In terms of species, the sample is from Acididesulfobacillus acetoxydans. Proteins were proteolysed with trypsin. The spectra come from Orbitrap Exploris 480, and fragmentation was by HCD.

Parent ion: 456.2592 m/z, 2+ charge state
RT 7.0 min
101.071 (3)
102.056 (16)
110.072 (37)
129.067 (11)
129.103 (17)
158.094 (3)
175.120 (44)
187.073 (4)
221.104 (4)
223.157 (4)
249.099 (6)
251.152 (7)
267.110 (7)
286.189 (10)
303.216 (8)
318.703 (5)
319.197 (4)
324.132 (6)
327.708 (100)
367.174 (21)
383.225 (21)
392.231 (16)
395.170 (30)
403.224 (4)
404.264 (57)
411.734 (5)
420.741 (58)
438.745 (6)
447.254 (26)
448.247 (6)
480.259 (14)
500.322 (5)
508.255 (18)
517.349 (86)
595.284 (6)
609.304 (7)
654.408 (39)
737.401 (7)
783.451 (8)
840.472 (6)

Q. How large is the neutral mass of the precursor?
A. 910.504 Da, the result of (m/z minus 1.00728) times 2.

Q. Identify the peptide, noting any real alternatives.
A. AGEHLTKR 99%

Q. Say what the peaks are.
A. 101.071 is a(2) | 102.056 is imm. E | 110.072 is imm. H | 129.067 is b(2) | 158.094 is y(1)-NH3 | 175.120 is y(1) | 187.073 is internal GE | 223.157 is internal HL-CO | 249.099 is internal EH-H2O | 251.152 is internal HL | 267.110 is internal EH | 286.189 is y(2)-NH3 | 303.216 is y(2) | 318.703 is y(5)-H2O++ | 319.197 is y(5)-NH3++ | 324.132 is internal GEH | 327.708 is y(5)++ | 367.174 is a(4) | 383.225 is y(6)-H2O++ | 392.231 is y(6)++ | 395.170 is b(4) | 404.264 is y(3) | 411.734 is y(7)-H2O++ | 420.741 is y(7)++ | 447.254 is precursor-H2O++ | 480.259 is a(5) | 500.322 is y(4)-NH3 | 508.255 is b(5) | 517.349 is y(4) | 609.304 is b(6) | 654.408 is y(5) | 737.401 is b(7) | 783.451 is y(6) | 840.472 is y(7)

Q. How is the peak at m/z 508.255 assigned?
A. That peak, m/z 508.255, is b(5): the first 5 residues (AGEHL), charge 1+.

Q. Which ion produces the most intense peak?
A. At m/z 327.708 the ion is y(5)++, which denotes the last 5 residues (HLTKR), charge 2+.